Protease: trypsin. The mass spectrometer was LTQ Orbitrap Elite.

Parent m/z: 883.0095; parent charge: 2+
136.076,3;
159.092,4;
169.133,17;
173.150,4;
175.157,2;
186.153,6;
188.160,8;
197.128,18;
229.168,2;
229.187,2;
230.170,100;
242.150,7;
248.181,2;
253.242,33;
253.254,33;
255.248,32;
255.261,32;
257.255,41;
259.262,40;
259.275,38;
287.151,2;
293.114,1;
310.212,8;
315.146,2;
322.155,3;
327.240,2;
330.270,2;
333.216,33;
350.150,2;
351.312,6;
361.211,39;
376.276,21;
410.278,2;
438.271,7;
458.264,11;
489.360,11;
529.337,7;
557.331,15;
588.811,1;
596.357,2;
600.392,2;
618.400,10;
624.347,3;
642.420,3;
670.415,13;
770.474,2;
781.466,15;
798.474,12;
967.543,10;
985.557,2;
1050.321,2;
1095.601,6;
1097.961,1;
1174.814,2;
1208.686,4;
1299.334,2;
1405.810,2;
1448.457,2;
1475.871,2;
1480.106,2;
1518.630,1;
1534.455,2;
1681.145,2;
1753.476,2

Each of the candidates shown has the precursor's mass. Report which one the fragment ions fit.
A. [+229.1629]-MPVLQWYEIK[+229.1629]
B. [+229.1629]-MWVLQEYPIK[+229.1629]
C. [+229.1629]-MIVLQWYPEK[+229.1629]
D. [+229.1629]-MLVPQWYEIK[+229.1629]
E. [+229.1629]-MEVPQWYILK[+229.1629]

Choice A, [+229.1629]-MPVLQWYEIK[+229.1629]. Matched b and y ions stand at 12 for A, 3 for B, 2 for C, 9 for D and 3 for E.

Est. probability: 99%
Interpreted peaks:
- whole tag, 230.170
- b1, 361.211
- a1, 333.216
- y1, 376.276
- b3, 557.331
- y4, 781.466
- b4, 670.415
- b5, 798.474
- b2, 458.264
- y2, 489.360
- y5, 967.543
- y3, 618.400
- internal PVL, 310.212
- a3, 529.337
- internal PVLQ, 438.271
- y6, 1095.601
- imm W, 159.092
- y7, 1208.686
- imm Y, 136.076
- a4, 642.420
- internal PVLQW, 624.347
- y3-H2O, 600.392
- a5, 770.474